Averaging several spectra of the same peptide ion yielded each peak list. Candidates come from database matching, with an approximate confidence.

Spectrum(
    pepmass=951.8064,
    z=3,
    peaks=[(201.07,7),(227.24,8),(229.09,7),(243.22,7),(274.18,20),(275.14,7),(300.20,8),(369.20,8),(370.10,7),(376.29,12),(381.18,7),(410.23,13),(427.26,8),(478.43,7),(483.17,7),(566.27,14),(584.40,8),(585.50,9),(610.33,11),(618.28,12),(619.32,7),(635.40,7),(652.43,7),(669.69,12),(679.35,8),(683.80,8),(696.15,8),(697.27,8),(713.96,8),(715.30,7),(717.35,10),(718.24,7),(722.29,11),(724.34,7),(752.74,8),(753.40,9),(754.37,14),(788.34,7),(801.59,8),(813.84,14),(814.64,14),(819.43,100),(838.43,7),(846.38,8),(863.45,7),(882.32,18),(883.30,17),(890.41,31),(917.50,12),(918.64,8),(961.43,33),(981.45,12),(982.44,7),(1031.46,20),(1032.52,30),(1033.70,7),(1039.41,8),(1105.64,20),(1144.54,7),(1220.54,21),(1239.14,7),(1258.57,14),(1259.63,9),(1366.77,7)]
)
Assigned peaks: {"y2 +VR": 274.18, "y6": 618.28, "y7 +V": 717.35, "y8 +E": 846.38, "y9 +A": 917.50, "y10 +N": 1031.46, "y11 +I": 1144.54, "y12 +N": 1258.57, "y16++": 813.84, "b3 +ELG": 300.20, "b6 +ANV": 584.40, "b6-H2O": 566.27, "b9-H2O": 863.45, "b7-H2O or y13++": 679.35, "y9 13C": 918.64, "y12 13C": 1259.63}
Call: ELGANVIAIGC(cam)EPN(deam)GVNINAEVGATDVR - 90% / ELGANVIAIGC(cam)EPNGVN(deam)INAEVGATDVR - 5%
Molecular formula: C119H197N35O44S | Species: Escherichia coli | Residues the ladder does not order: E1-G3, A4-V6, I7-E12, P13-V16, G23-D26, V27-R28

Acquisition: The sample originates from Escherichia coli. The method of fragmentation was HCD. Fragments were measured at unit resolution, so match them within 0.5 m/z.